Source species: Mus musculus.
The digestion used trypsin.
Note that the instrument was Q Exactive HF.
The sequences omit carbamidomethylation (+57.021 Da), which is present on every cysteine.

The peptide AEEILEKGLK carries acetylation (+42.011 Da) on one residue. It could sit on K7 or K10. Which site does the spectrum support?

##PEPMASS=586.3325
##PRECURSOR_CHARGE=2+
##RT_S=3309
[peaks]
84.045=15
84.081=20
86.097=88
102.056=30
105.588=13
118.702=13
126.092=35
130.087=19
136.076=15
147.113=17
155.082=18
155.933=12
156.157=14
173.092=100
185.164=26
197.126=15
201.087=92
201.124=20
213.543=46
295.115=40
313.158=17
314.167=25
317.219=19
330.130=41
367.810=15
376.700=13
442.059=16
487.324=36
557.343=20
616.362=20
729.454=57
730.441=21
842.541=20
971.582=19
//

The modified site is K7, giving AEEILEK[Acetyl]GLK. Ion evidence (y1 at 147.113 and y3 at 317.219) fits K7, not K10.

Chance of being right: 99%
Matched peaks: 84.045 -> imm. E-H2O | 84.081 -> imm. K-NH3 | 86.097 -> imm. L/I | 102.056 -> imm. E | 126.092 -> imm. K(ac)-NH3 | 130.087 -> y1-NH3 | 147.113 -> y1 | 173.092 -> a2 | 201.087 -> b2 | 317.219 -> y3 | 330.130 -> b3 | 487.324 -> y4 | 616.362 -> y5 | 729.454 -> y6 | 842.541 -> y7 | 971.582 -> y8